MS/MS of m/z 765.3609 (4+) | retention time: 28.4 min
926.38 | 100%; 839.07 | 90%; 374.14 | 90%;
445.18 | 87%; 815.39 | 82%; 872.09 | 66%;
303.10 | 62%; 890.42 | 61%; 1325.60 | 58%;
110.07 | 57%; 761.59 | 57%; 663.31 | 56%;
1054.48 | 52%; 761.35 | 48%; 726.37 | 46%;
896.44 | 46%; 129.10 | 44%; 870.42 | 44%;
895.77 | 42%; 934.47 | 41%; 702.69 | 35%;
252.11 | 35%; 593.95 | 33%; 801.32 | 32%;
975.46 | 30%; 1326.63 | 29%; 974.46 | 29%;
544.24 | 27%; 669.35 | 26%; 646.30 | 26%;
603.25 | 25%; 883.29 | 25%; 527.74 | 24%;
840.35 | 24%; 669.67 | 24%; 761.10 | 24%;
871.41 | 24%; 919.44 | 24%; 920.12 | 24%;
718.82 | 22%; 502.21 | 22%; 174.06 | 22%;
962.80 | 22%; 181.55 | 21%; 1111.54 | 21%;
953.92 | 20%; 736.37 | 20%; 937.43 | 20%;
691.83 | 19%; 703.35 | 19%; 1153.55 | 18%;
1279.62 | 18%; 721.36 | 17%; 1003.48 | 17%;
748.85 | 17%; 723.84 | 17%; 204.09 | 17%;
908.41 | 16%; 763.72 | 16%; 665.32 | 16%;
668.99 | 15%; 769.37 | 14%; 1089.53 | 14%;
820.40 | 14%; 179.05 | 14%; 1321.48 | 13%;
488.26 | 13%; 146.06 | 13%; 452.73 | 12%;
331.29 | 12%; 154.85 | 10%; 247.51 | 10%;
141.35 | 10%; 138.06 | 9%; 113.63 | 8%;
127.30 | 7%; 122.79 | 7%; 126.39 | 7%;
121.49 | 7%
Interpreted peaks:
488.26 → y4
1325.60 → y12
663.31 → y12²⁺
890.42 → y17²⁺
593.95 → y17³⁺
974.46 → y19²⁺ +PA
815.39 → y24³⁺
839.07 → y25³⁺ +A
872.09 → y26³⁺ +V
895.77 → y27³⁺ +A
919.44 → y28³⁺ +A
174.06 → b1 +(ac)-M
303.10 → b2 +E
374.14 → b3 +A
445.18 → b4 +A
544.24 → b5 +V
1111.54 → b11
1279.62 → b13 +PA
718.82 → y13-NH3²⁺
146.06 → a1
761.10 → p-NH3⁴⁺
252.11 → internal HN
110.07 → immonium H
761.35 → p-NH3⁴⁺ M+1
761.59 → p-NH3⁴⁺ M+2
Match: (ac)-MEAAVAPGRDAPAPAASQPSGC(cam)GKHNSPER
Match confidence: fairly high
Monoisotopic mass: 3057.4145 Da
Matched intensity: 48%
Protein match: Selenocysteine lyase (SCLY, Q96I15)
Precursor neutral mass: 3057.414 Da
Residues the ladder does not order: P7-A11, P12-A13, P14-Q18, P19-N26, S27-R30

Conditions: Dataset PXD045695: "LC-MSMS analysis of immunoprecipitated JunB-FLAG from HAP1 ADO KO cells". The sample was sourced from Homo sapiens. The study asks whether N-terminal cysteine proteins are acetylated by NatA or oxidised by the oxygen-sensing enzyme ADO. Here, FLAG-tagged JunB was immunoprecipitated from ADO knockout HAP1 cells treated with control siRNA or siRNA against NAA10 or NAA20, with two biological replicates each. The JunB N-terminal acetylation status was then determined by LC-MS/MS. Sample conditions: strain: HAP1; material: cells; genotype: ADO knockout, transfected with JUNB-FLAG plasmid; health: chronic myelogenous leukemia derived cell line; treatment: non-targeting control siRNA; dose: 25 nM siRNA; medium: IMDM; extract: JUNB-FLAG immunoprecipitation (Flag-Trap), Arg-C digest. Data were collected with HCD fragmentation on Orbitrap Eclipse.